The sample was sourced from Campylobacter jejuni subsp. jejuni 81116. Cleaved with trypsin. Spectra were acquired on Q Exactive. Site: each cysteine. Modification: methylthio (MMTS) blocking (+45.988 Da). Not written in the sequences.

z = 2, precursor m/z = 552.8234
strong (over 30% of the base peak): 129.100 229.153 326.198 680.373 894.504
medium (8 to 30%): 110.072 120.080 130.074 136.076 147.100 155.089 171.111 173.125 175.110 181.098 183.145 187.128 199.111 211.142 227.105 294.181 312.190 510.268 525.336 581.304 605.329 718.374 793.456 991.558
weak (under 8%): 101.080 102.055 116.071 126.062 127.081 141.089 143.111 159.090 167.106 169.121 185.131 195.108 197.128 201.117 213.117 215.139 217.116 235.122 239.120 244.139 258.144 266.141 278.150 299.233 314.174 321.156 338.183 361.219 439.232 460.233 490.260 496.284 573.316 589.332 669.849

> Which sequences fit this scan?
IPTIVATAYR [99%]

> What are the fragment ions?
338.183 y2 | 510.268 y4 | 581.304 y5 | 680.373 y6 | 793.456 y7 | 894.504 y8 | 991.558 y9 | 496.284 y9 2+ | 211.142 b2 | 312.190 b3 | 321.156 y2-NH3 | 294.181 b3-H2O | 136.076 immonium Y

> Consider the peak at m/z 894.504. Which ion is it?
For m/z 894.504, the assignment is y8: the last 8 residues (TIVATAYR), charge 1+.

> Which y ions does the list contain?
y2, y4, y5, y6, y7, y8 and y9.

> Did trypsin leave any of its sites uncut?
Count: 0.

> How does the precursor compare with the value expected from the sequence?
The calculated m/z comes out at 552.8242, for an error of -1.5 ppm.